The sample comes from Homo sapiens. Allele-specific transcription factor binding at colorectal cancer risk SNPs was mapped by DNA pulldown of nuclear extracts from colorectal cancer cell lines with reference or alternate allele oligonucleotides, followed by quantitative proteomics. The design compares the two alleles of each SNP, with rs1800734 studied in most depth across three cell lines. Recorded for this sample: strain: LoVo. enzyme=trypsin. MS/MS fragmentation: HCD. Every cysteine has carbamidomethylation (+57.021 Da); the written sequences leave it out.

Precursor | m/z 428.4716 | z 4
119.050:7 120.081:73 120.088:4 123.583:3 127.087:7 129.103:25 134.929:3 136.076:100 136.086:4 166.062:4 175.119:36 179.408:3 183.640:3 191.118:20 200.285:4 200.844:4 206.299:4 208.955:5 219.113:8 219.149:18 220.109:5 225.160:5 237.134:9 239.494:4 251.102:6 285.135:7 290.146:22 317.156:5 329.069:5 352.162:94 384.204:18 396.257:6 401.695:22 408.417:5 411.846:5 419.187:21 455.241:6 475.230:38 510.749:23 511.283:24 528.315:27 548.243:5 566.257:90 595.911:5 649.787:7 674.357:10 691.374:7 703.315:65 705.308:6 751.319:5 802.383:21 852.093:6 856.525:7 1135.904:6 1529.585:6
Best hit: [Carbamyl]-KLKDYAFVHFEDR
Confidence in the match: 99%
Theoretical neutral mass: 1709.8526 Da; Precursor error: +2.8 ppm; Bond coverage: 10 of 12; Protein match: Heterogeneous nuclear ribonucleoprotein R (HNRNPR, O43390); Location: 372-384; Measured neutral mass: 1709.857 Da; Order taken from the database: K1-K3
Labelled peaks:
120.08	imm F
136.08	imm Y
175.12	y1
191.12	AF-28 internal
219.11	AF internal
237.13	VH internal
285.14	HF internal
290.15	y2
317.16	y7^3
352.16	y5^2
384.20	FVH internal
396.26	b3-17
401.70	y6^2
419.19	y3
455.24	b7^2
475.23	y7^2
510.75	y8^2
511.28	b4-17
528.32	b4
548.24	y4-18
566.26	y4
649.79	y10^2
674.36	b5-17
691.37	b5
703.32	y5
802.38	y6